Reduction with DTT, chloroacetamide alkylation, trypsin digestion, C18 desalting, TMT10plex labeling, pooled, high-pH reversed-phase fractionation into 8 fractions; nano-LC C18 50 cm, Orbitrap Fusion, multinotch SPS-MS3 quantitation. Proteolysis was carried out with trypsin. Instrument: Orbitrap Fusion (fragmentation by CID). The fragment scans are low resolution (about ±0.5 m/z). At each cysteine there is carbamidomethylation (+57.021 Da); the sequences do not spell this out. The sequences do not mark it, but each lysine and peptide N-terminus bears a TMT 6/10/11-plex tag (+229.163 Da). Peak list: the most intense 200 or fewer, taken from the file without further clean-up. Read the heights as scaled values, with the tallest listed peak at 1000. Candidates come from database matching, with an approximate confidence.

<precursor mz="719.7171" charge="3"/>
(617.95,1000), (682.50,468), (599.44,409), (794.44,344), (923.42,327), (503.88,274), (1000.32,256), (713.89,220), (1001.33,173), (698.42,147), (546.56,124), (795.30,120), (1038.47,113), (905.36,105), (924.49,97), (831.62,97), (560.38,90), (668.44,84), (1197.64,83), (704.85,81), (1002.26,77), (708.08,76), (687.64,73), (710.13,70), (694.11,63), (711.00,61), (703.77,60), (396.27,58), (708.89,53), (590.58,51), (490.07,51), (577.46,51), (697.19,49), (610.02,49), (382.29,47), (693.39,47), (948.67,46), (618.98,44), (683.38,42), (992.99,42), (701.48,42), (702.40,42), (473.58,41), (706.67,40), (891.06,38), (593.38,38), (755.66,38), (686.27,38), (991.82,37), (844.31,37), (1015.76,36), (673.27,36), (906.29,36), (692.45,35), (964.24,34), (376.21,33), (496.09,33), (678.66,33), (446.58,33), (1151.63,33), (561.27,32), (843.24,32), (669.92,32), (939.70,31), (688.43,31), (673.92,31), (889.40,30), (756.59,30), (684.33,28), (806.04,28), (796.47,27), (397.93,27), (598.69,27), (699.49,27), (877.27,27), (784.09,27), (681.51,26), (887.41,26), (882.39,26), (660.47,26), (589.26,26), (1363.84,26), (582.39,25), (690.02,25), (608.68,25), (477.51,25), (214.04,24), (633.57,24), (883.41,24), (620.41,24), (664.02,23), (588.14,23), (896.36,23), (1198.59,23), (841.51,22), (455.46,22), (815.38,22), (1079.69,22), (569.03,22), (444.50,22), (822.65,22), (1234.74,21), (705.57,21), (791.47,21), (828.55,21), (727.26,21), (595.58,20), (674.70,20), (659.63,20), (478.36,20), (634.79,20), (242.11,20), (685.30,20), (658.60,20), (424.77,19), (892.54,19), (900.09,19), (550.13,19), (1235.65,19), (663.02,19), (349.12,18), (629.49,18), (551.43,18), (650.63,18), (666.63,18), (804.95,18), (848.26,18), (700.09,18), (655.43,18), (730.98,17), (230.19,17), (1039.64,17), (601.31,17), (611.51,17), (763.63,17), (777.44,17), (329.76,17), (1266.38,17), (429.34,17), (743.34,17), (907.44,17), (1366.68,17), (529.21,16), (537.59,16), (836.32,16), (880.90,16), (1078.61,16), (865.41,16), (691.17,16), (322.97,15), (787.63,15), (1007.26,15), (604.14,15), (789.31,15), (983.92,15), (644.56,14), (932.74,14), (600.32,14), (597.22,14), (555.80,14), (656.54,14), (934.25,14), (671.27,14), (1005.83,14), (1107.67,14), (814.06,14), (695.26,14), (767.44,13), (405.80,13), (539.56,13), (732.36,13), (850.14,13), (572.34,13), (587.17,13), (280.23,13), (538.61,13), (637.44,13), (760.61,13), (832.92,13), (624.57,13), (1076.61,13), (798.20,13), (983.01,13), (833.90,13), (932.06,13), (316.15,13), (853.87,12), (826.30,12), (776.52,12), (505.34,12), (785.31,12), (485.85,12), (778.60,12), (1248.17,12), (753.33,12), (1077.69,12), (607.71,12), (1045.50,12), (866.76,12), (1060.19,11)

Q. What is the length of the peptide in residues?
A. 15 residues long.

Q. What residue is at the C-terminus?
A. R, that is, arginine.

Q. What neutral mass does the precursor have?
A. Evaluating 3 × (m/z − 1.00728) gives 2156.129 Da.

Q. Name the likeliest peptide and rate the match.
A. KGFTNLDEPSNFSSR (confidence 99%)

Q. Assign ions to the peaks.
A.
  617.95 b7^2+
  682.50 b8^2+
  794.44 y7
  923.42 y8
  503.88 b5^2+
  713.89 precursor-18^3+
  795.30 y7 13C
  1038.47 y9
  905.36 b12^2+ or y8-18
  924.49 y8 13C
  831.62 b11^2+
  560.38 b6^2+
  1151.63 y10
  1363.84 b8
  1234.74 b7
  791.47 b3
  1235.65 b7 13C
  1039.64 y9 13C

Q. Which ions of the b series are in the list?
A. b3, b5, b6, b7, b8 and b11.

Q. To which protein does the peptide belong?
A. [F-actin]-monooxygenase MICAL2 (MICAL2, O94851), residues 681 to 695.

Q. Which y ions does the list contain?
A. y7, y8, y9 and y10.

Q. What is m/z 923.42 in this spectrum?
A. m/z 923.42 is identified as y8, representing the last 8 residues (EPSNFSSR), charge 1+.